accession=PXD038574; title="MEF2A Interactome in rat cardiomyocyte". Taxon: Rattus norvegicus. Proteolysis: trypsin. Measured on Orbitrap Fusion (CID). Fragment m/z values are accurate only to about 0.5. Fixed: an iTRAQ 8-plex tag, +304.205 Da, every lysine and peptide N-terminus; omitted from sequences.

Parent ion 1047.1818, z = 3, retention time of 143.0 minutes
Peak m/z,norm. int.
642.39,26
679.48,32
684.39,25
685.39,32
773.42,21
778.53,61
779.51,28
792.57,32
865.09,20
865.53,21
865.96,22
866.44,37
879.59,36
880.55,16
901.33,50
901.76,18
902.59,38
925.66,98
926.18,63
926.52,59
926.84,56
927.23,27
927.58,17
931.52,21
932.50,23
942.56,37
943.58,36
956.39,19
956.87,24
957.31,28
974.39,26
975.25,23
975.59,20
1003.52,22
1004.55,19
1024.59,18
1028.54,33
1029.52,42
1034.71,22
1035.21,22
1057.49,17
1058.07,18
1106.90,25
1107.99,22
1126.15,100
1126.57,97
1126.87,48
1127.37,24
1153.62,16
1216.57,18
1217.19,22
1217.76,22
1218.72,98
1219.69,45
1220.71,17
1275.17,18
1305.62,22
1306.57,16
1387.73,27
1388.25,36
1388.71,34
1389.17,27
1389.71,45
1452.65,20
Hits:
  LNFLSPELPAVAEFSTN[Deamidated]ETMGHSADR isolated at M+1 | less likely, 20%
  LN[Deamidated]FLSPELPAVAEFSTNETMGHSADR isolated at M+1 | less likely, 20%
Peak assignments (first sequence): y6 642.39, b3 679.48, y7 773.42, b4 792.57, b5 879.59, b5+i 880.55, y9 1003.52, b8 1218.72, b8+i 1219.69, y12 1306.57, b23(2+) 1389.71